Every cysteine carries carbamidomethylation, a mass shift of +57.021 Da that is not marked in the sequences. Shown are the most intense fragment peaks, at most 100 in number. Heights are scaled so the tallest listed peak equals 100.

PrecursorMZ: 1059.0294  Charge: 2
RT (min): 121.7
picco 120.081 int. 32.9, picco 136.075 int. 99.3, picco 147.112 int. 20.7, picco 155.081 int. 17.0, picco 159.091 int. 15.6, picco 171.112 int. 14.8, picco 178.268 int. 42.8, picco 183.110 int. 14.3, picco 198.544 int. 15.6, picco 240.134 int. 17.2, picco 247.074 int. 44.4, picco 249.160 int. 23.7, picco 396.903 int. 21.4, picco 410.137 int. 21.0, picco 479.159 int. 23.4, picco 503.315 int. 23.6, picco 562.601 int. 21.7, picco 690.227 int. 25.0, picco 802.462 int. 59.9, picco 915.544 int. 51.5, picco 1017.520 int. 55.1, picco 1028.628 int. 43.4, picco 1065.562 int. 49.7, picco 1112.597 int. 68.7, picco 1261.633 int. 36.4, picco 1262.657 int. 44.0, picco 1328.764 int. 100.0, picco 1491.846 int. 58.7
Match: MDYSEYGGSVLLGLEGTVVK (90%)
PTMs: none
Molecular formula: C94H149N21O32S
Calculated monoisotopic mass: 2116.0398 Da
Precursor mass error: +2.1 ppm
Explained intensity: 53%
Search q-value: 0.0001
Fragment ions:
136.075,immonium Y
147.112,y1
171.112,int LG
247.074,b2
410.137,b3
479.159,b4-H2O
503.315,y5
802.462,y8
915.544,y9
1028.628,y10
1328.764,y14
1491.846,y15

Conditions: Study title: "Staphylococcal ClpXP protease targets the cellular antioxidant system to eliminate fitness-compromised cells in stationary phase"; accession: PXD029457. Sample source (organism): Staphylococcus aureus. Digestion was done with trypsin. The experiment used Orbitrap Fusion Lumos as its mass spectrometer.